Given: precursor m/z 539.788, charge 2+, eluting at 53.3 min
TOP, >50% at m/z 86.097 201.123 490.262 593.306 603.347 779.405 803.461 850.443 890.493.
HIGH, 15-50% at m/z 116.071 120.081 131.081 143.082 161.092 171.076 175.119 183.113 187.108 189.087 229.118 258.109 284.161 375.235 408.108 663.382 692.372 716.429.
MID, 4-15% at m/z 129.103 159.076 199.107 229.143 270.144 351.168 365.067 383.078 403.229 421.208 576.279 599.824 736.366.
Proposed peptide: STSSLIDTVR [probable, 90%]
Molecular formula: C44H79N13O18
Theoretical neutral mass: 1077.5666 Da
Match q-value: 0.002
From protein: 5-aminolevulinate synthase, non-specific, mitochondrial (ALAS1, P13196)
Protein's organism: Homo sapiens
Neutral mass: 1077.561 Da
Order not shown by the fragments: S1-T2, T8-V9
What each peak is:
86.097	imm L/I
161.092	a2
171.076	b2-H2O
175.119	y1
183.113	int. SL-H2O
189.087	b2
201.123	int. SL
229.118	int. ID
258.109	b3-H2O
375.235	y3
490.262	y4
603.347	y5
716.429	y6
803.461	y7
890.493	y8

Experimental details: Origin (species): Homo sapiens. Sample preparation did not include digestion with a protease. The measurements were made on orbitrap.